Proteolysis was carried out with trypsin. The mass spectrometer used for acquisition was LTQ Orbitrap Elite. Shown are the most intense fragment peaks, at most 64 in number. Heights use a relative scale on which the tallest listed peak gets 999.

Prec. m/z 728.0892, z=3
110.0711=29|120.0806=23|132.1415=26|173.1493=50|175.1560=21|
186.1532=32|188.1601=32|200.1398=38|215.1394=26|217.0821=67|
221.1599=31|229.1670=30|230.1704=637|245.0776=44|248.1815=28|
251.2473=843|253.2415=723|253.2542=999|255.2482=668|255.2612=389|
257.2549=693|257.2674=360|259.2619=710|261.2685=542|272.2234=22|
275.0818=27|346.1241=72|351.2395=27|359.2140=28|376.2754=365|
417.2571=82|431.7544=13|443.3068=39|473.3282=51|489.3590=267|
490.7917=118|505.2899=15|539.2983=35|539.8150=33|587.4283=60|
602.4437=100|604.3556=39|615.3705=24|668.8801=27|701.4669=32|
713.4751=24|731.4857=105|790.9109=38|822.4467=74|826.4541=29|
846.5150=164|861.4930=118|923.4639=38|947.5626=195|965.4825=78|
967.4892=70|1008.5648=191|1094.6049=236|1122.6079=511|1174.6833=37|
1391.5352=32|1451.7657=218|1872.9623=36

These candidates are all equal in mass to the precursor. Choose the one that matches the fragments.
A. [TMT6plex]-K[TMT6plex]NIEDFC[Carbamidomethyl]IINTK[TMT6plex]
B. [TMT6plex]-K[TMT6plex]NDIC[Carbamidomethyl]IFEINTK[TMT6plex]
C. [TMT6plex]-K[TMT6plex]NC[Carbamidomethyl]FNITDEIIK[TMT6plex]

Final answer: C, [TMT6plex]-K[TMT6plex]NC[Carbamidomethyl]FNITDEIIK[TMT6plex]. The b and y ions that match come to 4 for A, 6 for B and 16 for C.

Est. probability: 99%
Peaks accounted for: y1 = 376.28, y2 = 489.36, y3 = 602.44, y4 = 731.49, y5 = 846.52, y6 = 947.56, y8 = 1174.68, b1 = 587.43, b2 = 701.47, b2++ = 351.24, b3 = 861.49, b4 = 1008.56, b5 = 1122.61, b7++ = 668.88, b8 = 1451.77, b9++ = 790.91, y4-H2O = 713.48, int. TDE = 346.12, imm. F = 120.08, cleaved tag = 230.17